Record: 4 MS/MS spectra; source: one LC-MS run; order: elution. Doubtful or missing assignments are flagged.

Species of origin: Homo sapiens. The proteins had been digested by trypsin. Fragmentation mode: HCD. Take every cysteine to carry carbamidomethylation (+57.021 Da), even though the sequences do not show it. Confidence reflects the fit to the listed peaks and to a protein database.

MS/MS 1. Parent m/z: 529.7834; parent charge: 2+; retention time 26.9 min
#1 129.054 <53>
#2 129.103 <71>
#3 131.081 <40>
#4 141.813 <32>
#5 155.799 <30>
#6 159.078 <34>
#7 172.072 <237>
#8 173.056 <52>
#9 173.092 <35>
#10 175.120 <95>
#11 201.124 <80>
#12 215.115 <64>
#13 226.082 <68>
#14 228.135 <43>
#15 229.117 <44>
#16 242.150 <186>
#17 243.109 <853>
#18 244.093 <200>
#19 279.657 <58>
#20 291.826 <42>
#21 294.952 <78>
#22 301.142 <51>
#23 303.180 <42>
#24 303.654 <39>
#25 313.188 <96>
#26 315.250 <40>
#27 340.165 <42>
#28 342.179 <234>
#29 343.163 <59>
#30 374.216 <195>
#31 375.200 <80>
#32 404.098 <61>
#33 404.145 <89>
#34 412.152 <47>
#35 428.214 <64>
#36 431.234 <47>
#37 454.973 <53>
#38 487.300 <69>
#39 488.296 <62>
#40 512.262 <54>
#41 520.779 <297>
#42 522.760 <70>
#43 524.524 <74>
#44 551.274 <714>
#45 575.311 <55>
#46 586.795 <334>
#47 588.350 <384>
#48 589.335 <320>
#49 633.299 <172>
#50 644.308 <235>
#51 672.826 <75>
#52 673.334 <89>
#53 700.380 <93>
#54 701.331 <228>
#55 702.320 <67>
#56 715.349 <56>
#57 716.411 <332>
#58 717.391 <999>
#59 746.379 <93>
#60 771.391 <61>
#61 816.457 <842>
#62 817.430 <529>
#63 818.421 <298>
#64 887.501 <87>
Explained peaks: 172.072: b2, 175.120: y1, 201.124: int VQ[+0.9840]-CO, 215.115: a3, 226.082: b3-NH3, 228.135: int GAV, 229.117: int VQ[+0.9840], 243.109: b3, 303.180: y2, 313.188: int IAQ, 342.179: b4, 374.216: y3, 487.300: y4, 520.779: precursor-H2O++, 588.350: y5, 717.391: y6, 816.457: y7, 887.501: y8
Candidate: NGAVQ[+0.9840]TIAQR, 99%
Modifications: deamidation on Q5
Theoretical neutral mass: 1057.5516 Da
Precursor neutral mass: 1057.552 Da
Residues whose order the peaks leave open: N1-G2

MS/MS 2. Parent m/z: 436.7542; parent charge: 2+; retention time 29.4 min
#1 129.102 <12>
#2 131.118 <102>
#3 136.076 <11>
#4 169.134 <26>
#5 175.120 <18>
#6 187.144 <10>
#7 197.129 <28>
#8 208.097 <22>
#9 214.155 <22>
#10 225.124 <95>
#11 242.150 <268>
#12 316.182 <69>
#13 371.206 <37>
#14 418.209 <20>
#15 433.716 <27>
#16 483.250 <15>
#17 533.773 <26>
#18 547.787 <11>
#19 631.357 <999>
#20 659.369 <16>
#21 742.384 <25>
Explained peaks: 136.076: Imm-Y, 169.134: int PV-CO, 175.120: y1, 197.129: int PV, 214.155: a2, 225.124: b2-NH3, 242.150: b2, 316.182: y5++, 418.209: y3-NH3, 631.357: y5, 742.384: y6-NH3
Candidate: IQPVPYR, 75%
Precursor neutral mass: 871.494 Da

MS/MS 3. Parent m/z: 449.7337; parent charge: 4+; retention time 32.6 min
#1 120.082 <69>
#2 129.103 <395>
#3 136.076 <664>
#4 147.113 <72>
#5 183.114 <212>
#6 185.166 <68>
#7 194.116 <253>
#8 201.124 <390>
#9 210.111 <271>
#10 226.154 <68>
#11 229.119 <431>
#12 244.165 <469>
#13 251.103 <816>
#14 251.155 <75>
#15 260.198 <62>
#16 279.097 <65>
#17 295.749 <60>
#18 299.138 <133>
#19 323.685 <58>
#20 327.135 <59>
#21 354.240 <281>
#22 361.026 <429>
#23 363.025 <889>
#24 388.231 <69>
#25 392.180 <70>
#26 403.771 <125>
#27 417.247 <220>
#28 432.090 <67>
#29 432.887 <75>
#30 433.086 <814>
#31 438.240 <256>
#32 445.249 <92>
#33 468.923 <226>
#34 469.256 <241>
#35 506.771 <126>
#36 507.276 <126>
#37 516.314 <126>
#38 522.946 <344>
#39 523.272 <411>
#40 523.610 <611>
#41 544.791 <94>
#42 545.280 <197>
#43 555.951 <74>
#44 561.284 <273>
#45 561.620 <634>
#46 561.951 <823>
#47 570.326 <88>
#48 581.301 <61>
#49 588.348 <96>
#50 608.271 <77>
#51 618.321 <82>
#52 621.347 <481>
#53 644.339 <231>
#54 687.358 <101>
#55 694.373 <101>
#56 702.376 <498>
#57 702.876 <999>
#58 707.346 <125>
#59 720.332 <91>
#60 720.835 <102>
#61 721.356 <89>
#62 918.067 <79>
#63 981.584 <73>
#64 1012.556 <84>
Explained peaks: 129.103: y1-H2O, 136.076: Imm-Y, 147.113: y1, 201.124: a2, 226.154: y2-H2O, 229.119: b2, 244.165: y2, 251.155: y4++, 392.180: b3, 468.923: y12+++, 469.256: y12+++ M+1, 506.771: y9++, 507.276: y9++ M+1, 523.272: y13+++, 523.610: y13+++ M+1, 561.620: y14+++, 561.951: y14+++ M+1, 621.347: y11++, 702.876: y12++
Candidate: LDYYTKPQ[+0.9840]GLDKEPK, 99%
Modifications: deamidation on Q8
Theoretical neutral mass: 1794.9040 Da
Precursor neutral mass: 1794.906 Da
Residues whose order the peaks leave open: T5-K6, P7-D11, K12-E13

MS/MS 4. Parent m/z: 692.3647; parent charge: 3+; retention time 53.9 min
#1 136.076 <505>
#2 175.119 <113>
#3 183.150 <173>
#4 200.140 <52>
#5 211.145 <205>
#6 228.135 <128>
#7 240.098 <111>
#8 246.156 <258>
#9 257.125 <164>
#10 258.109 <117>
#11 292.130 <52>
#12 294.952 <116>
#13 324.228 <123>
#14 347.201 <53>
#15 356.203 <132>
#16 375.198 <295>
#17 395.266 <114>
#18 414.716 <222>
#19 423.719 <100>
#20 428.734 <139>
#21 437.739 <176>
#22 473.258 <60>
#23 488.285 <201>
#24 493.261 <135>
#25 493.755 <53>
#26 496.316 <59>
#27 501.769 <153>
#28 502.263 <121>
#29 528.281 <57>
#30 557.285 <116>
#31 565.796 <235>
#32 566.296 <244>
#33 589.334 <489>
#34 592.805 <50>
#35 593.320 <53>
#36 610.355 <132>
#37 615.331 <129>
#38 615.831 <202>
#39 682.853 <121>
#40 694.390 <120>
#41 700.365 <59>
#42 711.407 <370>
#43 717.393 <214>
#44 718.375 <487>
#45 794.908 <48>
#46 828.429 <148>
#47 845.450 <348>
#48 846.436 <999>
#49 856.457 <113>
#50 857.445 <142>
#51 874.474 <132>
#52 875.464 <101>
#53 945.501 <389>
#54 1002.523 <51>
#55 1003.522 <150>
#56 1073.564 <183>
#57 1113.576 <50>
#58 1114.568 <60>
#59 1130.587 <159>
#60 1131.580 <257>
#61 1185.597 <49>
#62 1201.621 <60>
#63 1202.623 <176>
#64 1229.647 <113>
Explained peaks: 136.076: Imm-Y, 175.119: y1, 183.150: a2, 200.140: int QV-CO, 211.145: b2, 228.135: int QV, 246.156: y2, 257.125: int QQ, 258.109: int QQ[+0.9840], 292.130: int YQ, 324.228: b3, 375.198: y3, 395.266: b4, 414.716: y7-H2O++, 423.719: y7++, 473.258: y8++, 488.285: y4, 496.316: b5, 528.281: y9-H2O++, 589.334: y5, 592.805: y10-NH3++, 593.320: b6-NH3, 610.355: b6, 682.853: y11++, 694.390: b7-NH3, 700.365: y6-H2O, 711.407: b7, 718.375: y6, 828.429: y7-H2O, 846.436: y7, 856.457: b8-H2O, 857.445: b8-NH3, 874.474: b8, 945.501: y8, 1002.523: b9, 1073.564: y9, 1113.576: b10-NH3, 1130.587: b10, 1201.621: y10, 1229.647: b11
Candidate: PIIATNTYQQVQQ[+0.9840]TLEAR, 70%; or PIIATNTYQQVQ[+0.9840]QTLEAR, 25%
Precursor neutral mass: 2074.072 Da